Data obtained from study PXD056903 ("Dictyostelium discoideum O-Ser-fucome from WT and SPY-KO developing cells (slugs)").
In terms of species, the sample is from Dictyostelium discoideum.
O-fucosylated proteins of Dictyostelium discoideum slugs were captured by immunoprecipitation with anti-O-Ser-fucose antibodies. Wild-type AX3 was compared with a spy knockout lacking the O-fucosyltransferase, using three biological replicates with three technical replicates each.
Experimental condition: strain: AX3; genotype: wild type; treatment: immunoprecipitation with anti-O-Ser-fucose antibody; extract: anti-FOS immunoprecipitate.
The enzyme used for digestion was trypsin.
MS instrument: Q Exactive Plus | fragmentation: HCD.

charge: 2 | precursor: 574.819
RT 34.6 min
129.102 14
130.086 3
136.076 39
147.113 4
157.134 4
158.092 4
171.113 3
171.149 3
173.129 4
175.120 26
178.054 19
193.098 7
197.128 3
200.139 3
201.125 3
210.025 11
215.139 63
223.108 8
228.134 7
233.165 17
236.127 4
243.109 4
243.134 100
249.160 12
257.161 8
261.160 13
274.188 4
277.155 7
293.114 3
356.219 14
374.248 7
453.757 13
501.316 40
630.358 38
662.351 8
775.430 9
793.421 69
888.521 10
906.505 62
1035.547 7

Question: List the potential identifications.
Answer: LEIYEGGIVR
Confidence in the match: 0.99

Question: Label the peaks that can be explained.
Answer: 136.076 = Imm-Y; 158.092 = y1-17; 171.113 = internal GI; 175.120 = y1; 215.139 = a2; 228.134 = internal GGI; 243.134 = b2; 249.160 = internal IY-28; 257.161 = y2-17; 274.188 = y2; 277.155 = internal IY; 293.114 = internal YE; 356.219 = b3; 453.757 = y8(2+); 501.316 = y5; 630.358 = y6; 793.421 = y7; 906.505 = y8; 1035.547 = y9

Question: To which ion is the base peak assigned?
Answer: The signal at m/z 243.134 is annotated b2: the first 2 residues (LE), charge 1+.

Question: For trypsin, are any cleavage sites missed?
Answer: No.

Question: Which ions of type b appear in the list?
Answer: b2 and b3.